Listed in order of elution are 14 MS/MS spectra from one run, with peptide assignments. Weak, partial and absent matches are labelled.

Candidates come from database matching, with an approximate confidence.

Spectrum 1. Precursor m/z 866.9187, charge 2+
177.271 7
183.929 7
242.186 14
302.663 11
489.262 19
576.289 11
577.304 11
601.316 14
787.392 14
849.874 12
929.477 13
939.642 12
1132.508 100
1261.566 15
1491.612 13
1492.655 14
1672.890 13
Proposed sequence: LKTEEPSGAEDSPSGTK
Match probability: 90%
Molecular formula: C71H117N19O31
Order not fixed by the main ion series: L1-K2, T3-E4, P6-D11, P13-K17
Fragment ions: [(242.186, "b2"), (489.262, "y5"), (576.289, "y6"), (601.316, "b5"), (1132.508, "y12"), (1261.566, "y13")]

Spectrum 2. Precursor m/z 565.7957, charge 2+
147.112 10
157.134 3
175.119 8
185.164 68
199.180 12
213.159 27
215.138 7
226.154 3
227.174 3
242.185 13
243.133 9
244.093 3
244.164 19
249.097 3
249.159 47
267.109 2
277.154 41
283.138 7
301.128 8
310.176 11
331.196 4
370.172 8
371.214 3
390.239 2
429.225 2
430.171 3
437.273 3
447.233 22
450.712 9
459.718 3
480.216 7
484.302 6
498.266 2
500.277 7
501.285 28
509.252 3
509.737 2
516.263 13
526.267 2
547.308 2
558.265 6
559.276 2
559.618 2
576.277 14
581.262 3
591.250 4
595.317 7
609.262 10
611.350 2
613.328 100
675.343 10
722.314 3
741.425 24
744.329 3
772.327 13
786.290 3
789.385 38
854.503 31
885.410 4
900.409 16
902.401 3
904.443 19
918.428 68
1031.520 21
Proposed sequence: VLENVEHYK
Match probability: 99%
Molecular formula: C51H79N13O16
Order not fixed by the main ion series: none
Fragment ions: [(147.112, "y1"), (185.164, "a2"), (213.159, "b2"), (310.176, "y2"), (429.225, "y3-H2O"), (430.171, "internal EHY"), (447.233, "y3"), (450.712, "y7-H2O 2+"), (459.718, "y7 2+"), (480.216, "internal NVEH"), (516.263, "y8 2+"), (558.265, "y4-H2O"), (576.277, "y4"), (675.343, "y5"), (789.385, "y6"), (918.428, "y7"), (1031.520, "y8")]

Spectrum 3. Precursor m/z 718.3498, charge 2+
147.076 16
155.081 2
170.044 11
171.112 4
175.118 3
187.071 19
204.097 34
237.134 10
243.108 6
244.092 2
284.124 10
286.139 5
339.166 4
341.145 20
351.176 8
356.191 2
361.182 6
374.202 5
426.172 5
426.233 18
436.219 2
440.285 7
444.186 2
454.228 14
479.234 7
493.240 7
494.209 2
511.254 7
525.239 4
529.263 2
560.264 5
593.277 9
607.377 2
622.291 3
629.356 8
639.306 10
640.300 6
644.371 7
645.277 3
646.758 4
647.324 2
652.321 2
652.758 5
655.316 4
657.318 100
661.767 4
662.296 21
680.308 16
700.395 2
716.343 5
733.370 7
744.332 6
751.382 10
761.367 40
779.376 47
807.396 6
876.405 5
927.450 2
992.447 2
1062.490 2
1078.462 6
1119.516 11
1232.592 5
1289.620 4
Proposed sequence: VHNQNSVPGEGLGQ
Match probability: 99%
Molecular formula: C59H94N20O22
Order not fixed by the main ion series: V1-H2, G9-E10
Fragment ions: [(147.076, "y1"), (155.081, "internal PG"), (187.071, "y2-NH3"), (204.097, "y2"), (237.134, "b2"), (243.108, "internal NQ"), (244.092, "internal GEG"), (284.124, "internal PGE"), (341.145, "internal PGEG"), (351.176, "b3"), (356.191, "y4-H2O"), (374.202, "y4"), (454.228, "internal PGEGL"), (479.234, "b4"), (494.209, "internal HNQN"), (560.264, "y6"), (593.277, "b5"), (639.306, "y7-H2O"), (657.318, "y7"), (662.296, "b6-H2O"), (680.308, "b6"), (751.382, "a7"), (761.367, "b7-H2O"), (779.376, "b7"), (1062.490, "b10"), (1119.516, "b11"), (1232.592, "b12"), (1289.620, "b13")]
Probable second peptide in the scan: LGDASDTEAVDGER (2+, m/z 717.82): b2 171.112, y1 175.118, b3 286.139, y3 361.182, y8 876.405, y10 1078.462

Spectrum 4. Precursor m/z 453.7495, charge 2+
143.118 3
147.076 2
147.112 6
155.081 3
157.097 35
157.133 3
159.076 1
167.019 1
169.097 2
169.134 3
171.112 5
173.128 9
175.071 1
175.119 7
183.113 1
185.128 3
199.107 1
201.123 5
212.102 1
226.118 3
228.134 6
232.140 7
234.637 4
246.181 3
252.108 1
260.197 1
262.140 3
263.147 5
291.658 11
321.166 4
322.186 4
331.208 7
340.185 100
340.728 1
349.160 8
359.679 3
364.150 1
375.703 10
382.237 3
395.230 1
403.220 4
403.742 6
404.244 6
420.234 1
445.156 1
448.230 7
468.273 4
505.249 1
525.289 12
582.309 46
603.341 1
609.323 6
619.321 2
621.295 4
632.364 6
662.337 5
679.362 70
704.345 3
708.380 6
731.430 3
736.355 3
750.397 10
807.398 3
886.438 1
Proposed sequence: AVGPAQAHR
Match probability: 65%
Fragment ions: [(143.118, "a2"), (155.081, "internal GP"), (157.097, "internal VG"), (169.097, "internal PA"), (171.112, "b2"), (175.119, "y1"), (226.118, "internal GPA"), (228.134, "b3"), (291.658, "y5 2+"), (340.185, "y6 2+"), (505.249, "internal PAQAH"), (582.309, "y5"), (662.337, "y6-NH3"), (679.362, "y6")]

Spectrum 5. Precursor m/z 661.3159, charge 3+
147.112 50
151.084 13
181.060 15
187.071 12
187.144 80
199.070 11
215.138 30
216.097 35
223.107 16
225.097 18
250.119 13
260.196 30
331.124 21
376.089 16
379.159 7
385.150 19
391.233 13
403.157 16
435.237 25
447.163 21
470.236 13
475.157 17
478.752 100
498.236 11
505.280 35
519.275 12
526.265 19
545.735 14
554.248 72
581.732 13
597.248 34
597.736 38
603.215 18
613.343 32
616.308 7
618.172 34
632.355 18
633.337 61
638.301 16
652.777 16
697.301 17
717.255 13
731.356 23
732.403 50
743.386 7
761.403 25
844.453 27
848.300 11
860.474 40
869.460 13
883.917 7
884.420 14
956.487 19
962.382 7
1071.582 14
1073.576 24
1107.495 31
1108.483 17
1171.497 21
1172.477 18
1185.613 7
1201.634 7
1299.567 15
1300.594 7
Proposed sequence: SQDAESYQNVVELKEDK
Match probability: 99%
Molecular formula: C83H132N22O34
Order not fixed by the main ion series: S1-Q2, A4-Y7, N9-V10, K14-D16
Fragment ions: [(147.112, "y1"), (199.070, "b2-NH3"), (216.097, "b2"), (331.124, "b3"), (519.275, "y4"), (632.355, "y5"), (743.386, "y6-H2O"), (761.403, "y6"), (860.474, "y7"), (883.917, "y15 2+"), (884.420, "y15 2+ isotope"), (1073.576, "y9"), (1201.634, "y10")]

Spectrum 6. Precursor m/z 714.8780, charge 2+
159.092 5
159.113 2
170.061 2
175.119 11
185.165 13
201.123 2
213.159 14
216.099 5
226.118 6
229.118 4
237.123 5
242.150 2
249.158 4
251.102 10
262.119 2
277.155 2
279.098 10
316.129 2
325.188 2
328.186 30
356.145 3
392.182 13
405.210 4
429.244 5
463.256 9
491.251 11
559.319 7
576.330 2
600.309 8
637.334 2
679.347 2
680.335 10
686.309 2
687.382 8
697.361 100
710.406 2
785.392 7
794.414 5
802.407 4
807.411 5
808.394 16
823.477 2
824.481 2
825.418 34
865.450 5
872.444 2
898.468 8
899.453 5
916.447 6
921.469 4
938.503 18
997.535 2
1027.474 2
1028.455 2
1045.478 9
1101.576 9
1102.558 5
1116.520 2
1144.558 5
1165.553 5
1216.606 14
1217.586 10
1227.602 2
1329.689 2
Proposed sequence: VLDYIQPPAQER
Match probability: 99%
Molecular formula: C64H101N17O20
Order not fixed by the main ion series: P8-A9, Q10-E11
Fragment ions: [(175.119, "y1"), (185.165, "a2"), (201.123, "internal LD-CO"), (213.159, "b2"), (226.118, "internal QP"), (229.118, "internal LD"), (242.150, "internal IQ"), (249.158, "internal YI-CO"), (251.102, "internal DY-CO"), (277.155, "internal YI"), (279.098, "internal DY"), (328.186, "b3"), (392.182, "internal LDY"), (405.210, "internal YIQ"), (463.256, "a4"), (491.251, "b4"), (600.309, "y5"), (679.347, "y6-H2O"), (680.335, "y6-NH3"), (697.361, "y6"), (807.411, "y7-H2O"), (808.394, "y7-NH3"), (825.418, "y7"), (938.503, "y8"), (997.535, "b9"), (1101.576, "y9"), (1329.689, "y11")]

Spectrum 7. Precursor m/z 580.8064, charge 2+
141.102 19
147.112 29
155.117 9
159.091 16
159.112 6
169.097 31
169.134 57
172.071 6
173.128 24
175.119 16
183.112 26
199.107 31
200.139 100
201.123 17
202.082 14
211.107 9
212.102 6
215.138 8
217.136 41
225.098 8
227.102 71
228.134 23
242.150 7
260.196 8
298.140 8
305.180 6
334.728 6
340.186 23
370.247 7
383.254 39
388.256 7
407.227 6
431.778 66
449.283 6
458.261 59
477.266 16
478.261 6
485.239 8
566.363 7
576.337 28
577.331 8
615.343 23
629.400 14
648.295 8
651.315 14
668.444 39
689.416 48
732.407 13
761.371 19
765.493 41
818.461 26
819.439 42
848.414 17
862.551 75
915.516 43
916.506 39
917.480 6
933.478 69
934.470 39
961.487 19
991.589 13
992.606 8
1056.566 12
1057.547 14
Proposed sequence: NLNSCLQQLK
Match probability: 99%
Molecular formula: C48H85N15O16S
Order not fixed by the main ion series: N1-L2, L6-Q7
Fragment ions: [(147.112, "y1"), (200.139, "a2"), (211.107, "b2-NH3"), (228.134, "b2"), (260.196, "y2"), (370.247, "y3-H2O"), (388.256, "y3"), (629.400, "y5"), (732.407, "y6"), (819.439, "y7"), (933.478, "y8")]

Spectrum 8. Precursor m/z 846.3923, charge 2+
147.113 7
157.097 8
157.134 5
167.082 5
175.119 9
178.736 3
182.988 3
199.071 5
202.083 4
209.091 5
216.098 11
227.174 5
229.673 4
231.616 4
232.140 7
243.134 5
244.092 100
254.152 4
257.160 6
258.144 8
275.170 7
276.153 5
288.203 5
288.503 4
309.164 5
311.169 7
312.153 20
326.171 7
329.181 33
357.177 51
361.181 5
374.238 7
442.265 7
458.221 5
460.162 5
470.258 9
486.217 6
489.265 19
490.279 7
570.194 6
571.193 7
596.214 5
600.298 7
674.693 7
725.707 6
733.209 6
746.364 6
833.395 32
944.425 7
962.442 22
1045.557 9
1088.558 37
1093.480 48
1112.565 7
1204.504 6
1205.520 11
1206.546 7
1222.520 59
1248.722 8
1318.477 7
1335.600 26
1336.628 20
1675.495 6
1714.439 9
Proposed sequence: GDALIEMESEQDVQK
Match probability: 99%
Molecular formula: C69H114N18O29S
Order not fixed by the main ion series: G1-A3, E10-Q11
Fragment ions: [(147.113, "y1"), (216.098, "a3"), (227.174, "internal LI"), (243.134, "internal IE"), (244.092, "b3"), (257.160, "y2-H2O"), (258.144, "y2-NH3"), (275.170, "y2"), (329.181, "a4"), (357.177, "b4"), (374.238, "y3"), (442.265, "a5"), (460.162, "internal SEQD"), (470.258, "b5"), (489.265, "y4"), (600.298, "y5-NH3"), (746.364, "y6"), (833.395, "y7"), (944.425, "y8-H2O"), (962.442, "y8"), (1093.480, "y9"), (1204.504, "y10-H2O"), (1222.520, "y10"), (1335.600, "y11")]

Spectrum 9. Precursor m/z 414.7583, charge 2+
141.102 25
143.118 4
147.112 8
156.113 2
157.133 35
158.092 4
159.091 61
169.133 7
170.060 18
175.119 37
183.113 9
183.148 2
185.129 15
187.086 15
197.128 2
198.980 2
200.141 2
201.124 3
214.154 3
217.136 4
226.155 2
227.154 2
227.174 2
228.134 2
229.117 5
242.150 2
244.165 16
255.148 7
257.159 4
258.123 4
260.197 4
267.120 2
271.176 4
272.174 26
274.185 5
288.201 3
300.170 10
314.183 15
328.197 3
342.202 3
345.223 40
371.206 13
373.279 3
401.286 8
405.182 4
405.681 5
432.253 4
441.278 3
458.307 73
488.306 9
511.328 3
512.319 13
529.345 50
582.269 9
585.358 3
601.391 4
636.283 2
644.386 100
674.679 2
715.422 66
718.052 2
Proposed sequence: LAWLAVR
Match probability: 99%
Molecular formula: C40H65N11O8
Order not fixed by the main ion series: none
Fragment ions: [(157.133, "a2"), (158.092, "y1-NH3"), (159.091, "immonium W"), (175.119, "y1"), (185.129, "b2"), (257.159, "y2-NH3"), (258.123, "internal AW"), (272.174, "internal WL-CO"), (274.185, "y2"), (300.170, "internal WL"), (314.183, "y5-NH3 2+"), (328.197, "y3-NH3"), (345.223, "y3"), (371.206, "b3"), (441.278, "y4-NH3"), (458.307, "y4"), (644.386, "y5"), (715.422, "y6")]

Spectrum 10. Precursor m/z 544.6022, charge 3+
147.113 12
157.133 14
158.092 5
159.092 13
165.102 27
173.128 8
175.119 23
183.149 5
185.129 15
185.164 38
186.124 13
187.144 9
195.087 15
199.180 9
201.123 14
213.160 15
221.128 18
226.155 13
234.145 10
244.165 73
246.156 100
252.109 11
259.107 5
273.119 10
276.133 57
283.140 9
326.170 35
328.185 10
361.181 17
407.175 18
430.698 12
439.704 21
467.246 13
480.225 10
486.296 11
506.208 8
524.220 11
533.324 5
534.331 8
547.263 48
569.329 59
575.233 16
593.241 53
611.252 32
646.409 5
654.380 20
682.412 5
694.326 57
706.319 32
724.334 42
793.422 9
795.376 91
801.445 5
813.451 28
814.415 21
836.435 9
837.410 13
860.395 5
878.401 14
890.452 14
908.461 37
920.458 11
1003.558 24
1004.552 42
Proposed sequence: GHGAGGSSILTFWDAR
Match probability: 99%
Molecular formula: C72H106N22O22
Order not fixed by the main ion series: G1-H2, A4-S7
Fragment ions: [(158.092, "y1-NH3"), (159.092, "immonium W"), (173.128, "internal SI-CO"), (175.119, "y1"), (195.087, "b2"), (201.123, "internal SI"), (246.156, "y2"), (252.109, "b3"), (273.119, "internal AGGS"), (361.181, "y3"), (506.208, "b7-H2O"), (524.220, "b7"), (547.263, "y4"), (593.241, "b8-H2O"), (611.252, "b8"), (694.326, "y5"), (706.319, "b9-H2O"), (724.334, "b9"), (795.376, "y6"), (890.452, "y7-H2O"), (908.461, "y7"), (920.458, "b11-H2O")]

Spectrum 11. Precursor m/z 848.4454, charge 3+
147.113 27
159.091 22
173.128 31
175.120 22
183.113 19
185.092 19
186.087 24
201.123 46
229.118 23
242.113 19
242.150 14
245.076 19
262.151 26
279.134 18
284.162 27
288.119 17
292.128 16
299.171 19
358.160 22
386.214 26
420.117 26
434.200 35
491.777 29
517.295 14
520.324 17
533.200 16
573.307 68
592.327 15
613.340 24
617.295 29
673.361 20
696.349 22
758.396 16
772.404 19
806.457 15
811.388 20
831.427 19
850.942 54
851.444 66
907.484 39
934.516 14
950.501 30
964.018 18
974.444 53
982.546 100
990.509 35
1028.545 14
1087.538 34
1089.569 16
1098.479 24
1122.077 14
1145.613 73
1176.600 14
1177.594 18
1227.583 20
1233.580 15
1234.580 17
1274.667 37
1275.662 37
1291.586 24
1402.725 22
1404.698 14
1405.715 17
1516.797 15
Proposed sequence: VTTADELLGQLQGQVTEKDQEIK
Match probability: 99%
Molecular formula: C108H183N29O41
Order not fixed by the main ion series: V1-T2, T3-E6, G9-Q10, G13-Q14, T16-D19, Q20-I22
Fragment ions: [(147.113, "y1"), (173.128, "a2"), (183.113, "b2-H2O"), (201.123, "b2"), (284.162, "b3-H2O"), (288.119, "internal TAD"), (299.171, "internal LGQ"), (358.160, "internal DEL"), (517.295, "y4"), (758.396, "y13 2+"), (850.942, "y15 2+"), (851.444, "y15 2+ isotope"), (907.484, "y16 2+"), (964.018, "y17 2+"), (990.509, "y8"), (1028.545, "b10"), (1089.569, "y9"), (1274.667, "y11"), (1275.662, "y11 isotope"), (1402.725, "y12")]

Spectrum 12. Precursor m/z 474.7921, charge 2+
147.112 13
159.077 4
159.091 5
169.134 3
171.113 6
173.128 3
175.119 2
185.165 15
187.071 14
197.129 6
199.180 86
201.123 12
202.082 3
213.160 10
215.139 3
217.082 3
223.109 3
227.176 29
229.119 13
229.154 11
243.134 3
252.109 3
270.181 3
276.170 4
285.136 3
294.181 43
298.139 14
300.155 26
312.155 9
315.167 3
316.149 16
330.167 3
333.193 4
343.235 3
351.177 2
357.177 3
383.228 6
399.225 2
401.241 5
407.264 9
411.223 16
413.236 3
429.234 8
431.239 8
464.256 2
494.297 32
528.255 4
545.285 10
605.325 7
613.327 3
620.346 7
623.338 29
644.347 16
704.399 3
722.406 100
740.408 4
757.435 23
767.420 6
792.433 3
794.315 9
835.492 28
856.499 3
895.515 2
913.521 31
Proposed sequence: LLVESLFK
Match probability: 99%
Molecular formula: C46H77N9O12
Order not fixed by the main ion series: none
Fragment ions: [(147.112, "y1"), (173.128, "internal SL-CO"), (185.165, "internal LV-CO"), (199.180, "a2"), (201.123, "internal SL"), (213.160, "internal LV"), (217.082, "internal ES"), (227.176, "b2"), (229.119, "internal VE"), (276.170, "y2-H2O"), (294.181, "y2"), (298.139, "internal VES-H2O"), (312.155, "internal ESL-H2O"), (316.149, "internal VES"), (330.167, "internal ESL"), (407.264, "y3"), (429.234, "internal LVES"), (494.297, "y4"), (605.325, "y5-H2O"), (623.338, "y5"), (704.399, "y6-H2O"), (722.406, "y6"), (835.492, "y7")]
Probable second peptide in the scan: IGELVGVLVNHFK (3+, m/z 475.61): b2 171.113, b3 300.155, b4 413.236, y3 431.239, y4 545.285, y5 644.347, y6 757.435, y7 856.499, y8 913.521

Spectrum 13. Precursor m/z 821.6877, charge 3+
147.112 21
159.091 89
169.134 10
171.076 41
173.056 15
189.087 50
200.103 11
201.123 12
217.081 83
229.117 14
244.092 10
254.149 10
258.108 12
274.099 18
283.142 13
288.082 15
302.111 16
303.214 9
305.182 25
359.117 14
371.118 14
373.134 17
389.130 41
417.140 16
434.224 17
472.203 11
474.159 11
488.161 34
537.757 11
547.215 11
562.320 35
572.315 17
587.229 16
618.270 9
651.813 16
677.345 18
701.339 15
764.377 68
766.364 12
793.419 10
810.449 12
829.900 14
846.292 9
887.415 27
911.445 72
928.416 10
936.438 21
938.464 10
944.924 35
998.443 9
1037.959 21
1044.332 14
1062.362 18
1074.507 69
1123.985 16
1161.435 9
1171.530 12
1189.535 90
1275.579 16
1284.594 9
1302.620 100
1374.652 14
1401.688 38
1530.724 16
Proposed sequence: TDGDWDDQEVLDYFSDKESAK
Match probability: 99%
Molecular formula: C106H151N25O43
Order not fixed by the main ion series: T1-D2, G3-D4, S19-A20
Fragment ions: [(147.112, "y1"), (159.091, "immonium W"), (173.056, "internal DG"), (189.087, "a2"), (201.123, "y2-NH3"), (217.081, "b2"), (229.117, "internal EV"), (244.092, "internal DQ"), (258.108, "internal QE"), (288.082, "internal DGD"), (302.111, "internal DW"), (305.182, "y3"), (359.117, "internal DDQ"), (371.118, "b4-H2O"), (373.134, "internal DQE"), (389.130, "b4"), (417.140, "internal DWD"), (434.224, "y4"), (472.203, "internal DQEV"), (474.159, "internal DGDW"), (488.161, "internal DDQE"), (537.757, "y9 2+"), (562.320, "y5"), (651.813, "y11 2+"), (677.345, "y6"), (764.377, "y7"), (829.900, "y14 2+"), (887.415, "y15 2+"), (911.445, "y8"), (944.924, "y16 2+"), (1037.959, "y17 2+"), (1062.362, "b9"), (1074.507, "y9"), (1123.985, "y19 2+"), (1161.435, "b10"), (1171.530, "y10-H2O"), (1189.535, "y10"), (1302.620, "y11"), (1401.688, "y12"), (1530.724, "y13")]

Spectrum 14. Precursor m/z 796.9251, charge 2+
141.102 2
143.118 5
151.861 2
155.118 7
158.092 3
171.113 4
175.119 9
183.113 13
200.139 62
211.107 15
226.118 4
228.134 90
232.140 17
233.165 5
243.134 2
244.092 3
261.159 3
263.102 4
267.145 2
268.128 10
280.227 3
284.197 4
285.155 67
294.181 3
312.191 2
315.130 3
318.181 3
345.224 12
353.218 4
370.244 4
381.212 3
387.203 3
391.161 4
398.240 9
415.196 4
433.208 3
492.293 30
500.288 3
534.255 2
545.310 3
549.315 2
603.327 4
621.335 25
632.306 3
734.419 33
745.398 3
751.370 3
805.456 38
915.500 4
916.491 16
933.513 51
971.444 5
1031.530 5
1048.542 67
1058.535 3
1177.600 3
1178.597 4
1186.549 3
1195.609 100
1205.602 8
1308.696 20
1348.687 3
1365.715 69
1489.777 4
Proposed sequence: NLGLFDQALEFLGR
Match probability: 99%
Molecular formula: C73H113N19O21
Order not fixed by the main ion series: N1-L2
Fragment ions: [(143.118, "internal LG-CO"), (158.092, "y1-NH3"), (171.113, "internal LG"), (175.119, "y1"), (200.139, "a2"), (211.107, "b2-NH3"), (228.134, "b2"), (232.140, "y2"), (233.165, "internal LF-CO"), (243.134, "internal LE"), (244.092, "internal DQ"), (261.159, "internal LF"), (263.102, "internal FD"), (267.145, "b3-H2O"), (268.128, "b3-NH3"), (284.197, "internal LGL"), (285.155, "b3"), (315.130, "internal DQA"), (318.181, "internal GLF"), (345.224, "y3"), (370.244, "a4"), (381.212, "b4-NH3"), (391.161, "internal FDQ"), (398.240, "b4"), (433.208, "internal GLFD"), (492.293, "y4"), (545.310, "b5"), (603.327, "y5-H2O"), (621.335, "y5"), (734.419, "y6"), (805.456, "y7"), (915.500, "y8-H2O"), (916.491, "y8-NH3"), (933.513, "y8"), (1048.542, "y9"), (1177.600, "y10-H2O"), (1195.609, "y10"), (1308.696, "y11"), (1348.687, "y12-NH3"), (1365.715, "y12")]

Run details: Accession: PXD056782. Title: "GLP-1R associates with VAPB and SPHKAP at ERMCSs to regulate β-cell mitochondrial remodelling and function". The sample material stems from Rattus norvegicus. Experimental condition: material: beta cell line (insulinoma cells); extract: anti-FLAG co-immunoprecipitate, on-bead tryptic digest. Proteins were digested with trypsin. Peptides were fragmented with HCD and the spectra were recorded on Q Exactive.